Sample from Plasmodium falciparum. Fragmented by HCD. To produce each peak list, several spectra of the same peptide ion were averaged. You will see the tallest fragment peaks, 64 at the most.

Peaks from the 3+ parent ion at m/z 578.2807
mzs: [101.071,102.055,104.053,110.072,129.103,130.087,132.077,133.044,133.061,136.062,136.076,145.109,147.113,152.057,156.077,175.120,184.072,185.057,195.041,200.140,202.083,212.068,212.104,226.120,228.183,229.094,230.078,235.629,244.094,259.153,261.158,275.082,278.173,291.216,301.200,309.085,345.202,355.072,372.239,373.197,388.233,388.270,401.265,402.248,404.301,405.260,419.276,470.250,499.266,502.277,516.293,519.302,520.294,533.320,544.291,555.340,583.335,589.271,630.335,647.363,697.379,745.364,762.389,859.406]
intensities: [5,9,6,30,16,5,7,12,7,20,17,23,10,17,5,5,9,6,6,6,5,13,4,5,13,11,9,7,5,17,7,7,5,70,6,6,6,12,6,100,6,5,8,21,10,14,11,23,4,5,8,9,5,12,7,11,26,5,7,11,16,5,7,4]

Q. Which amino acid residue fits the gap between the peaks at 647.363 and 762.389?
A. They sit 115.026 apart, and that matches aspartate (D) (residue mass 115.027).

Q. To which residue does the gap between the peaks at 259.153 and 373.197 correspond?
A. gap=114.044; residue=asparagine (N); residue mass=114.043

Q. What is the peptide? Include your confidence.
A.
1) (+144.10)-NNPLNC(+57.02)NDNNQK(+144.10)	99%

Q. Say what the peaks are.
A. 373.197: b2 | 291.216: y1 | 583.335: b4 | 470.250: b3 | 145.109: whole tag | 402.248: y2-NH3 | 259.153: b1 | 697.379: b5 | 133.044: immonium C(cam) | 533.320: y3 | 229.094: internal NN | 647.363: y4 | 419.276: y2 | 555.340: a4 | 230.078: internal ND | 401.265: y2-H2O | 516.293: y3-NH3 | 630.335: y4-NH3 | 275.082: internal NC(+57.02) | 762.389: y5 | 345.202: a2 | 101.071: immonium Q | 745.364: y5-NH3 | 202.083: internal ND-CO | 212.104: internal NP | 859.406: y6-NH3

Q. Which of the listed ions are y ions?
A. y1, y2, y3, y4 and y5.